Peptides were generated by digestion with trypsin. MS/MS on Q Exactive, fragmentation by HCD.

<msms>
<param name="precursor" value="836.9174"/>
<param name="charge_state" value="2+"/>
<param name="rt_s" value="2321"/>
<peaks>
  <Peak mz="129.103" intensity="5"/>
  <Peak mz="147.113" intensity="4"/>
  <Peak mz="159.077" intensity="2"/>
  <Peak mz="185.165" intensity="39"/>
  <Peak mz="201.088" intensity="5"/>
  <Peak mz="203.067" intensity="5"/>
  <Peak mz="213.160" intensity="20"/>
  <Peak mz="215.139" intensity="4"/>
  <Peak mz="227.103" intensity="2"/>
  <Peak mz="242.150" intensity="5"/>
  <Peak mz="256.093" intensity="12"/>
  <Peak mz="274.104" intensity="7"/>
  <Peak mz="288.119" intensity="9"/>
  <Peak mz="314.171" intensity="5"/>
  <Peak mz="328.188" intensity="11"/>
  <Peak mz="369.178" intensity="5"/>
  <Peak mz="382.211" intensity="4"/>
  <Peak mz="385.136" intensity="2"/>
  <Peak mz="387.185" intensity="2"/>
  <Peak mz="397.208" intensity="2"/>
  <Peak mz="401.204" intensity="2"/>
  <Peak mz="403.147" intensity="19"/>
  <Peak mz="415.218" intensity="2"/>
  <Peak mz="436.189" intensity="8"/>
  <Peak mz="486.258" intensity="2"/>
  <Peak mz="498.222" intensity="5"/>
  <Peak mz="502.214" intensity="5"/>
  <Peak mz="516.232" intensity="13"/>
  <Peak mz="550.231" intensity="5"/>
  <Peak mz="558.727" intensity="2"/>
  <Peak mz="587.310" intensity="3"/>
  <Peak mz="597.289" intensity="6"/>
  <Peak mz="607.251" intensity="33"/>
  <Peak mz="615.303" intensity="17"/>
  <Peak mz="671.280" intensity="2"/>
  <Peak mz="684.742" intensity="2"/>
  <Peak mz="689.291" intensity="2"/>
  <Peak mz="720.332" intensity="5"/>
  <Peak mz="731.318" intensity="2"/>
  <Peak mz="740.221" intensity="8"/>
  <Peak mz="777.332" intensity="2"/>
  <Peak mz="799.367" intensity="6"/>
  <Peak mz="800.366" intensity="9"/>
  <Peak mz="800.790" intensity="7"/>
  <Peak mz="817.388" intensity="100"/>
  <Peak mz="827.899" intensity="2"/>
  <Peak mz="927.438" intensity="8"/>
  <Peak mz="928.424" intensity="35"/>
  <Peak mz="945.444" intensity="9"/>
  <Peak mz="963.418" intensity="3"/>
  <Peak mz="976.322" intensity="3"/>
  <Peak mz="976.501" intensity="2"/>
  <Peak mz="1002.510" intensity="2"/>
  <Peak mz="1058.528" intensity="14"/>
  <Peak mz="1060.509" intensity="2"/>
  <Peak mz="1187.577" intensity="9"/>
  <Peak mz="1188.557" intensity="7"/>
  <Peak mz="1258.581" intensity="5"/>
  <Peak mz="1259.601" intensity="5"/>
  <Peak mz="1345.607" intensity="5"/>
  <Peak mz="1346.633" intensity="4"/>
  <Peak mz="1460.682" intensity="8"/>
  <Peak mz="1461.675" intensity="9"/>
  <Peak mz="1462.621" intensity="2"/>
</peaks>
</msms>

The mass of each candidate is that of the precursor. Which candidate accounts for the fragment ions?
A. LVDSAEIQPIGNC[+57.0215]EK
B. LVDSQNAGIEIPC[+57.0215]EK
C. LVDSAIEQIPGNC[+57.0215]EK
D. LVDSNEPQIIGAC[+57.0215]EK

A; LVDSAEIQPIGNC[+57.0215]EK.

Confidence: confident
Fragment annotation:
ion	m/z
y1-H2O	129.10
y1	147.11
internal SA	159.08
a2	185.17
internal AE	201.09
internal DS	203.07
b2	213.16
internal IQ	242.15
internal DSA-H2O	256.09
internal DSA	274.10
internal SAE	288.12
internal AEI	314.17
b3	328.19
internal PIGN	382.21
b4-H2O	397.21
internal SAEI	401.20
internal DSAE	403.15
b4	415.22
y3	436.19
b5	486.26
y4	550.23
b6-H2O	597.29
y5	607.25
b6	615.30
internal PIGNC[+57.0215]E	671.28
y6	720.33
y7-H2O	799.37
y7-NH3	800.37
y7	817.39
precursor-H2O++	827.90
y8-H2O	927.44
y8-NH3	928.42
y8	945.44
y9	1058.53
y10	1187.58
y13	1460.68
y13 13C	1461.68